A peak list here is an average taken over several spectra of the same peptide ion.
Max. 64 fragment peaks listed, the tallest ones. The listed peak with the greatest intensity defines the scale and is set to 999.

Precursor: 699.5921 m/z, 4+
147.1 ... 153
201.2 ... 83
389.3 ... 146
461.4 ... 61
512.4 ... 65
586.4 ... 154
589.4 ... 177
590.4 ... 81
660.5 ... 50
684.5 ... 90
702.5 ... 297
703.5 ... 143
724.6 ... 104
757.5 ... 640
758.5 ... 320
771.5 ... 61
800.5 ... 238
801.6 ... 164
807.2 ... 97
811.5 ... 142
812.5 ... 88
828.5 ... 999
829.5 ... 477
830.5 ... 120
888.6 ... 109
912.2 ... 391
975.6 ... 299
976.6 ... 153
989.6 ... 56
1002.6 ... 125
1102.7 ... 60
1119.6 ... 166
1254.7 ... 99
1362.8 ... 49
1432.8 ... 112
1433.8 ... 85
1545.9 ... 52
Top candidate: HVYWGNAFPLYGHDYSSVLEAIEK
Probability correct: 99%
Calculated mass: 2794.3391 Da
Explained intensity: 63%
Order not fixed by the main ion series: H1-W4, G5-N6, F8-Y11, G12-S16, E20-A21, I22-E23
Identified fragments:
147.1: y1
389.3: y3
589.4: y5
702.5: y6
801.6: y7
888.6: y8
724.6: y13++
586.4: b4
757.5: b6
828.5: b7
684.5: y6-H2O
811.5: b7-NH3
800.5: a7
975.6: b8 or y9
590.4: y5 isotope
758.5: b6 isotope
812.5: b7-NH3 isotope

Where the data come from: Organism of origin: Zea mays. Dissociation method: HCD. Low-resolution MS/MS; allow 0.5 m/z on fragment masses.